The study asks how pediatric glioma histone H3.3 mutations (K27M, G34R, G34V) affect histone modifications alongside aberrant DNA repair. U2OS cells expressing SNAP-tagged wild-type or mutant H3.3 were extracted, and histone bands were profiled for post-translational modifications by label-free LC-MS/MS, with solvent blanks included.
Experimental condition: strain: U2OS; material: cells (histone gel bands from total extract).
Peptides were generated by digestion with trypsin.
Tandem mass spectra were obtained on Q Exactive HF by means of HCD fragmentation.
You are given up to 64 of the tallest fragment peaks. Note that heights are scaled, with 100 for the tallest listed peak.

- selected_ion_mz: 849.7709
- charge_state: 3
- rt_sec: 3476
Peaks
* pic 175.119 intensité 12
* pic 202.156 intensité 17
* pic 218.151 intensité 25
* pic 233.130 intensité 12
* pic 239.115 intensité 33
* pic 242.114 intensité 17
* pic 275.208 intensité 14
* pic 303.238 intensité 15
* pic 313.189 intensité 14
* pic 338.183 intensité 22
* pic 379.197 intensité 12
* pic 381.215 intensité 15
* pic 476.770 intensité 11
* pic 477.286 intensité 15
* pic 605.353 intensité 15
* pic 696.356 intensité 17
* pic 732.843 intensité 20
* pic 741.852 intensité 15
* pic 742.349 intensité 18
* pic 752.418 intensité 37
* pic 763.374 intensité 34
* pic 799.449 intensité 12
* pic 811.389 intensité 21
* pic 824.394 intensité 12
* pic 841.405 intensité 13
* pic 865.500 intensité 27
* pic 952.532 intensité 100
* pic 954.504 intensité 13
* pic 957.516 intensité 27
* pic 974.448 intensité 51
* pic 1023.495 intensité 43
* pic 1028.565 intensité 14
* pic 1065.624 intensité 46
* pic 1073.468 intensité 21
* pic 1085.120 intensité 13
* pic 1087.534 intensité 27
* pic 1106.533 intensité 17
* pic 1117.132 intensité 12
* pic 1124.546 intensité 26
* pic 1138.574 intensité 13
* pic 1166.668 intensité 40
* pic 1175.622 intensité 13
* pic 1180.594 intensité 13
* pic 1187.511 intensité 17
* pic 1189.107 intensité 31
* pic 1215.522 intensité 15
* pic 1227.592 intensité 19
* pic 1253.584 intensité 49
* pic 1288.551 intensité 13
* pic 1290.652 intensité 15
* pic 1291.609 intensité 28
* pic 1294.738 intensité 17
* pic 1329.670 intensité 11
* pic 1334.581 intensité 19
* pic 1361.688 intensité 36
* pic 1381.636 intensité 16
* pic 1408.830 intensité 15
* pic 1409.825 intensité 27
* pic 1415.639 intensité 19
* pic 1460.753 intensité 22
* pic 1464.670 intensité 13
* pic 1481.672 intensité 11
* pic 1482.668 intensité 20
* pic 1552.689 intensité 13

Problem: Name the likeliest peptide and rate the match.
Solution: AVTGYRDPYTEQTISLFQAMKK (99%)

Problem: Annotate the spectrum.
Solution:
- y8, 952.532
- b11, 1253.584
- y9, 1065.624
- b9, 1023.495
- y10, 1166.668
- y6, 752.418
- b7, 763.374
- y20²⁺, 1189.107
- y7, 865.500
- b10, 1124.546
- b13-H2O²⁺, 732.843
- b13, 1482.668
- b13²⁺ isotope, 742.349
- y11, 1294.738
- b10-H2O, 1106.533
- b12, 1381.636
- y4, 477.286
- b13²⁺, 741.852
- y5, 605.353
- y2, 275.208
- b13-H2O, 1464.670
- y20-NH3²⁺, 1180.594
- y19²⁺, 1138.574
- y8²⁺, 476.770